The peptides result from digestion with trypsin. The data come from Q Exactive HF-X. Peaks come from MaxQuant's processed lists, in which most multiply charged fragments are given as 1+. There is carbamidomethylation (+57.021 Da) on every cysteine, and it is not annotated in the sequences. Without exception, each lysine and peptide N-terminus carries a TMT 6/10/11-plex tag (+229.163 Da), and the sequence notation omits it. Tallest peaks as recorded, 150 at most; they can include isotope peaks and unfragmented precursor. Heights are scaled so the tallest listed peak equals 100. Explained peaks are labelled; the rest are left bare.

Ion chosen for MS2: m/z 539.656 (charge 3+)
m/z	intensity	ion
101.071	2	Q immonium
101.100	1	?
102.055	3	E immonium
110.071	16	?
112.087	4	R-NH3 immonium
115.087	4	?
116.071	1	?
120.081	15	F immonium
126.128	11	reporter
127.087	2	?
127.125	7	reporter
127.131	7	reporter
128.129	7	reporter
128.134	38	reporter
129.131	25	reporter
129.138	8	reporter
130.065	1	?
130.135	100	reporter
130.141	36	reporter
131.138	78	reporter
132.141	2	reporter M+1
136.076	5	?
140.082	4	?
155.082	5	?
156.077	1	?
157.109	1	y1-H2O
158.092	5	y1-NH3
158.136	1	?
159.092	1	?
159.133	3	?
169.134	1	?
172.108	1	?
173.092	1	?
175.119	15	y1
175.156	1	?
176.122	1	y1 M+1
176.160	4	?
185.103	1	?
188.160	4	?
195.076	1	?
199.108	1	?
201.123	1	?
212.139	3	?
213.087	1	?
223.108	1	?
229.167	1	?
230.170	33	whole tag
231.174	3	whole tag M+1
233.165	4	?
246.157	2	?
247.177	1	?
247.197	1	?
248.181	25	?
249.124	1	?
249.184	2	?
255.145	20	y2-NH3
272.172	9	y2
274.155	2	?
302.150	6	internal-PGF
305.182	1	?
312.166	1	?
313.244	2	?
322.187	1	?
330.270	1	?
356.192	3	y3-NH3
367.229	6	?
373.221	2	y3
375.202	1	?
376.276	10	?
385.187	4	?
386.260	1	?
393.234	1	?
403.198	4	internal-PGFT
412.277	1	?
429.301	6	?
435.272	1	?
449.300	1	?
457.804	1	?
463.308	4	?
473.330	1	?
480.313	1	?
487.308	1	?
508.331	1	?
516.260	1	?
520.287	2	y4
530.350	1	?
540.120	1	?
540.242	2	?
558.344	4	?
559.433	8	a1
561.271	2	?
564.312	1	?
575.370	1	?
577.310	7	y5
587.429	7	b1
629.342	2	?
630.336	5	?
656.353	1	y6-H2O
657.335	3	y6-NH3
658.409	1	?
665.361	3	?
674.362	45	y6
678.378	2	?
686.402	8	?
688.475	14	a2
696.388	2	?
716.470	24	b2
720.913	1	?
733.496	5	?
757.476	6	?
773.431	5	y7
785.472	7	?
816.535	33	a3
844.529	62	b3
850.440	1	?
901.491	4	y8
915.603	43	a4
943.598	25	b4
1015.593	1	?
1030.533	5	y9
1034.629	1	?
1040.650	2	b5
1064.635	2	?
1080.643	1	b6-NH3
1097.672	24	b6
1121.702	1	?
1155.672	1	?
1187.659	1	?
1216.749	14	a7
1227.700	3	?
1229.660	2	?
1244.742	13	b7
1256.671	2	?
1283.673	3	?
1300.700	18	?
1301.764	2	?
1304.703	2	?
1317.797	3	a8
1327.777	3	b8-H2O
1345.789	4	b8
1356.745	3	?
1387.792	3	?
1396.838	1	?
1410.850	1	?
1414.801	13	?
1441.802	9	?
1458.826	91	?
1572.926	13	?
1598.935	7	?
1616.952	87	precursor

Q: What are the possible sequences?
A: KEQVPGFTPR
Match confidence: 99%
Other candidates: none close

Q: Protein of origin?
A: C-1-tetrahydrofolate synthase, cytoplasmic (MTHFD1, P11586), residues 28 to 37.

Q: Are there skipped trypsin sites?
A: 1 in total, after K1.

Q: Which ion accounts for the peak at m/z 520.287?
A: For m/z 520.287, the assignment is y4: the last 4 residues (FTPR), charge 1+.

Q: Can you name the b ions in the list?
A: b1, b2, b3, b4, b5, b6, b7 and b8.